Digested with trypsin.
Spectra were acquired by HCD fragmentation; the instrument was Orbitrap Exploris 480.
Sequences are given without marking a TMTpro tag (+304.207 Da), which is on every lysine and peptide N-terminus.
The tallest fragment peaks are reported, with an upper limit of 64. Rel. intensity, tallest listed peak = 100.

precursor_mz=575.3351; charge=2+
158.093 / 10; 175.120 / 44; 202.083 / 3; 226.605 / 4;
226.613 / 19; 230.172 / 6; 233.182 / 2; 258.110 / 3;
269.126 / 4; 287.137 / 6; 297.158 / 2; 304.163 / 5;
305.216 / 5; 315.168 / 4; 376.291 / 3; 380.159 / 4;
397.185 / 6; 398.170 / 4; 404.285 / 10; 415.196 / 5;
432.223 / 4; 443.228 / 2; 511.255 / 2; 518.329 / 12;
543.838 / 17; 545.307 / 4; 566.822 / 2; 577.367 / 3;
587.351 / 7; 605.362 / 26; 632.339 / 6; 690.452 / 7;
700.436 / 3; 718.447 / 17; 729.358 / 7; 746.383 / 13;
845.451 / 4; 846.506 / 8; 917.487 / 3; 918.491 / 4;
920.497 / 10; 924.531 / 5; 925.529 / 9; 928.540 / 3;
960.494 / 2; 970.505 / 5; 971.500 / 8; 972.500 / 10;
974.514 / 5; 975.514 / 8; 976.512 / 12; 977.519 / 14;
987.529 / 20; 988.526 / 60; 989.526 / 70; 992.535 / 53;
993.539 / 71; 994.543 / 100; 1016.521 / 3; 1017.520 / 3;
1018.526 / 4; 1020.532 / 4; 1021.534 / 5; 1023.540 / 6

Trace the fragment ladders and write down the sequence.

A precursor at m/z 575.3351 with charge 2+ means a neutral mass of 1148.656 Da.

y series, C-terminal residue first, counted from water plus a proton (19.018):
y1 175.120: +156.102 = R
y2 304.163: +129.043 = E
y3 432.223: +128.060 = Q
y4 545.307: +113.084 = L/I
y5 632.339: +87.032 = S
y6 746.383: +114.044 = N
Taking the last y ion from MH+ leaves 403.28 = V with the terminal +304.21

Take a proton (1.007) as the start and read the b series from the N-terminus:
b1 404.285: +403.278 = V with the terminal +304.21
b2 518.329: +114.044 = N
b3 605.362: +87.033 = S
b4 718.447: +113.085 = L/I
b5 846.506: +128.059 = Q
Last b ion to MH+ minus water: 285.15 = a gap that fits E + R, or V + W (order open)

The peptide in the match is VNSLQER, at 1148.647 Da by calculation. The masses do not tell L from I, so that choice is not read from the ladders.

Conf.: 99%
Identified fragments:
  158.093 y1-NH3+
  175.120 y1+
  287.137 y2-NH3+
  297.158 int(NSL-H2O)
  304.163 y2+
  305.216 intact tag
  315.168 int(NSL)
  376.291 a1+
  404.285 b1+
  415.196 y3-NH3+
  432.223 y3+
  443.228 int(NSLQ)
  518.329 b2+
  545.307 y4+
  566.822 prec-NH3++
  577.367 a3+
  587.351 b3-H2O+
  605.362 b3+
  632.339 y5+
  690.452 a4+
  700.436 b4-H2O+
  718.447 b4+
  729.358 y6-NH3+
  746.383 y6+
  846.506 b5+